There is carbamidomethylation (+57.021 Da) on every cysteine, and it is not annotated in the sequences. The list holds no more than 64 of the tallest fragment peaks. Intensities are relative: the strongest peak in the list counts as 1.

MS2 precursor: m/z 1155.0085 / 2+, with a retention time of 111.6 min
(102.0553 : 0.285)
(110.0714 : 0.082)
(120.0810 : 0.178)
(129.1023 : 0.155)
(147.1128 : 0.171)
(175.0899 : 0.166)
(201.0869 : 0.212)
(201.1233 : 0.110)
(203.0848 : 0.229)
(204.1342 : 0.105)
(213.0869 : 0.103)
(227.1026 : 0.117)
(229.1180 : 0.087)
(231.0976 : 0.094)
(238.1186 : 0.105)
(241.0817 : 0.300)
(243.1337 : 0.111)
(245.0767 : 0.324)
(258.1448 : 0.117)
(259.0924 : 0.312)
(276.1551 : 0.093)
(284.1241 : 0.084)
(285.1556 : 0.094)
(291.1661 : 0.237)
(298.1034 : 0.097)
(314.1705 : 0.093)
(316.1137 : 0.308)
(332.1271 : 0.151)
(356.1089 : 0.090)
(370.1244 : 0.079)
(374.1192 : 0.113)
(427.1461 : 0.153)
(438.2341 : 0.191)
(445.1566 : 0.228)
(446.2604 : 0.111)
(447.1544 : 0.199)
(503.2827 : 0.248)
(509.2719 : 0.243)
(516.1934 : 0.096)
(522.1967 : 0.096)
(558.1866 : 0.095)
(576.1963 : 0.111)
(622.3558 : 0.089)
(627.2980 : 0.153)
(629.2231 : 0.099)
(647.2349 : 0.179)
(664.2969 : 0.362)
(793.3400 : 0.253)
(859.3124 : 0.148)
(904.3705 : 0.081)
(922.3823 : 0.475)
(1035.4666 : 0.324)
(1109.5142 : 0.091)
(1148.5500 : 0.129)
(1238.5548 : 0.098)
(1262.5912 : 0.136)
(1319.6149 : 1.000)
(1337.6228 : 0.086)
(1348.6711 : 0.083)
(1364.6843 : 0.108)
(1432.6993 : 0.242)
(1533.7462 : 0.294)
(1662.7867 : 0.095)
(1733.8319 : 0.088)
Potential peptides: {"MAEDEAETIGN[Deamidated]LIEECGGLEK": 0.99}
Mods: deamidation on N11 | Precursor error: -2.7 ppm | Matched intensity: 48% | Protein: Importin subunit alpha-3 (KPNA4, O00629) | Protein positions: 441-461 | Order taken from the database: M1-A2, N11-C16, G18-L19
Peak annotations:
(102.0553 : 0.285) "E immonium"
(110.0714 : 0.082) "?"
(120.0810 : 0.178) "?"
(129.1023 : 0.155) "y_1-H2O"
(147.1128 : 0.171) "y_1"
(175.0899 : 0.166) "a_2"
(201.0869 : 0.212) "?"
(201.1233 : 0.110) "?"
(203.0848 : 0.229) "b_2"
(204.1342 : 0.105) "?"
(213.0869 : 0.103) "?"
(227.1026 : 0.117) "?"
(229.1180 : 0.087) "?"
(231.0976 : 0.094) "?"
(238.1186 : 0.105) "?"
(241.0817 : 0.300) "?"
(243.1337 : 0.111) "?"
(245.0767 : 0.324) "?"
(258.1448 : 0.117) "y_2-H2O"
(259.0924 : 0.312) "?"
(276.1551 : 0.093) "y_2"
(284.1241 : 0.084) "?"
(285.1556 : 0.094) "?"
(291.1661 : 0.237) "?"
(298.1034 : 0.097) "int AED-H2O"
(314.1705 : 0.093) "?"
(316.1137 : 0.308) "int AED"
(332.1271 : 0.151) "b_3"
(356.1089 : 0.090) "int EDE-H2O"
(370.1244 : 0.079) "?"
(374.1192 : 0.113) "int EDE"
(427.1461 : 0.153) "?"
(438.2341 : 0.191) "?"
(445.1566 : 0.228) "int AEDE"
(446.2604 : 0.111) "y_4"
(447.1544 : 0.199) "b_4"
(503.2827 : 0.248) "y_5"
(509.2719 : 0.243) "?"
(516.1934 : 0.096) "?"
(522.1967 : 0.096) "?"
(558.1866 : 0.095) "b_5-H2O"
(576.1963 : 0.111) "b_5"
(622.3558 : 0.089) "?"
(627.2980 : 0.153) "?"
(629.2231 : 0.099) "b_6-H2O"
(647.2349 : 0.179) "b_6"
(664.2969 : 0.362) "?"
(793.3400 : 0.253) "?"
(859.3124 : 0.148) "b_8-H2O"
(904.3705 : 0.081) "y_8-NH3"
(922.3823 : 0.475) "?"
(1035.4666 : 0.324) "?"
(1109.5142 : 0.091) "?"
(1148.5500 : 0.129) "?"
(1238.5548 : 0.098) "?"
(1262.5912 : 0.136) "y_11"
(1319.6149 : 1.000) "y_12"
(1337.6228 : 0.086) "?"
(1348.6711 : 0.083) "?"
(1364.6843 : 0.108) "?"
(1432.6993 : 0.242) "y_13"
(1533.7462 : 0.294) "y_14"
(1662.7867 : 0.095) "y_15"
(1733.8319 : 0.088) "y_16"

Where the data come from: Sample: Homo sapiens. The protein sample was treated with trypsin for digestion. Fragmentation was done with HCD.